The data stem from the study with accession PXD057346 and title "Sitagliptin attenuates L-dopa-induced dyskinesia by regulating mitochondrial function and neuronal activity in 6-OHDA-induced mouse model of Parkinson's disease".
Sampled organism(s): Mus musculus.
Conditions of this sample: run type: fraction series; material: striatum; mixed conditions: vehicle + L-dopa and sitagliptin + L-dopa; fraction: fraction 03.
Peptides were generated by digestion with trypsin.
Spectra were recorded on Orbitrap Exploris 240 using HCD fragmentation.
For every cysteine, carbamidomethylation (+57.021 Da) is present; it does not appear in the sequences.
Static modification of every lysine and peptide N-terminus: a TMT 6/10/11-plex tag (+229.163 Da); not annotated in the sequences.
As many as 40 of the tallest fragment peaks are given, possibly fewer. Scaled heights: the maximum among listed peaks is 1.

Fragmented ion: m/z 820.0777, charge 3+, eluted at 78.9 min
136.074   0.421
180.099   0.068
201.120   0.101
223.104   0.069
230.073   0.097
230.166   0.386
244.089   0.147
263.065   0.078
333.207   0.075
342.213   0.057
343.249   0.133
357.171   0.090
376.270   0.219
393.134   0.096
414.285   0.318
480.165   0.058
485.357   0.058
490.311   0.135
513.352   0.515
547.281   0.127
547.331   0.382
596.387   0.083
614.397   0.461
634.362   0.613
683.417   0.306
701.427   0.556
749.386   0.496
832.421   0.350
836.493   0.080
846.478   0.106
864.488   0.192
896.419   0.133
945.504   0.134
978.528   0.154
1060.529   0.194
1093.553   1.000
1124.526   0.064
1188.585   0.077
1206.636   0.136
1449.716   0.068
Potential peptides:
1. LAVTSYNDIQDLM(ox)DSGNK, probability 0.99
Modified residues: oxidation on M13 | Molecular formula: C99[13C]8H174N24[15N]2O37S | Calculated monoisotopic mass: 2457.2463 Da | Error: -14.2 ppm | Bond coverage: 17 of 17 | Protein match: Kinesin-like protein KIF1A (Kif1a, P33173) | Residues: 184-201 | Organism: Mus musculus | Measured neutral mass: 2457.211 Da | Order not shown by the fragments: none
Peak labels: 376.27 [y1], 490.31 [y2], 547.33 [y3], 634.36 [y4], 749.39 [y5], 896.42 [y6], 1124.53 [y8], 343.25 [b1], 414.29 [b2], 513.35 [b3], 614.40 [b4], 701.43 [b5], 864.49 [b6], 978.53 [b7], 1093.55 [b8], 1206.64 [b9], 1449.72 [b11], 832.42 [y6-CH4SO], 945.50 [y7-CH4SO], 1060.53 [y8-CH4SO], 1188.59 [y9-CH4SO], 596.39 [b4-H2O], 683.42 [b5-H2O], 846.48 [b6-H2O], 485.36 [a3], 836.49 [a6], 201.12 [internal VT], 230.07 [internal ND], 244.09 [internal QD], 263.07 [internal M(ox)D], 357.17 [internal DIQ], 393.13 [internal YND], 480.17 [internal SYND], 136.07 [Y immonium], 230.17 [cleaved tag]